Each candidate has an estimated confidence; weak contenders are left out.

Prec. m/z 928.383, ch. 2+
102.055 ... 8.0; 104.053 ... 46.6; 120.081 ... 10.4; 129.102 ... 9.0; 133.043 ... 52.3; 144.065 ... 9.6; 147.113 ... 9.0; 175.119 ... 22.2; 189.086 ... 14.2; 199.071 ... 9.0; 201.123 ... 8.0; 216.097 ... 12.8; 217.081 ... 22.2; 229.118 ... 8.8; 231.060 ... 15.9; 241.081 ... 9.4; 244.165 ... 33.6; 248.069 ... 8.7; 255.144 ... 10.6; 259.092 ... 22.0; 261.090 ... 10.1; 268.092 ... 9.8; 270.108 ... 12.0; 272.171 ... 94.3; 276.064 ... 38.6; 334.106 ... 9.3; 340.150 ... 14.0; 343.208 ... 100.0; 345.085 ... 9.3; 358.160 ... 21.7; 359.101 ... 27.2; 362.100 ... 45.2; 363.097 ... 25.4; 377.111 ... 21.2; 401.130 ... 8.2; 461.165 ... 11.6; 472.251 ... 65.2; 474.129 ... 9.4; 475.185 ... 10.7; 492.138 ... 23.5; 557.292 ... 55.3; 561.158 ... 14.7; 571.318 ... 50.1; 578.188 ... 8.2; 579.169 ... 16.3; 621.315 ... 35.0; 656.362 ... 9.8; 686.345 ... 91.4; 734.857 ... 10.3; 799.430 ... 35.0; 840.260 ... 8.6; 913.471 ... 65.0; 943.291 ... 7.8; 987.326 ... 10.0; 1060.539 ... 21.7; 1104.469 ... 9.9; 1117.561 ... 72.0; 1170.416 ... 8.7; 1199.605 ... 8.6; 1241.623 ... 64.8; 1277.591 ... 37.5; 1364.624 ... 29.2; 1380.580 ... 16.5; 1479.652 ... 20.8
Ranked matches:
  DTC[Carbamidomethyl]DSC[Carbamidomethyl]GFNIDVEAPR: 0.99
Modifications: carbamidomethylation on C3 and carbamidomethylation on C6 | Chemical formula: C74H114N22O30S2 | Backbone bonds with an ion: 14 of 15 | Species: Homo sapiens | Measured neutral mass: 1854.751 Da
Identified fragments:
102.055	E immonium
120.081	F immonium
133.043	C(cam) immonium
175.119	y1
189.086	a2
199.071	b2-18
201.123	internal-ID-28
217.081	b2
229.118	internal-ID
248.069	internal-SC[Carbamidomethyl]
255.144	y2-17
272.171	y2
276.064	internal-C[Carbamidomethyl]D
343.208	y3
345.085	internal-C[Carbamidomethyl]DS-18
359.101	b3-18
363.097	internal-C[Carbamidomethyl]DS
377.111	b3
472.251	y4
474.129	b4-18
492.138	b4
561.158	b5-18
571.318	y5
579.169	b5
686.345	y6
799.430	y7
913.471	y8
943.291	b8
1060.539	y9
1117.561	y10
1170.416	b10
1277.591	y11
1364.624	y12
1479.652	y13

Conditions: Sampled organism(s): Homo sapiens. Sample conditions: method: strong cation exchange fractionation; extract: strong cation exchange peptide fraction; fraction: SCX fraction 2. Digest: trypsin. Peptides were fragmented with HCD.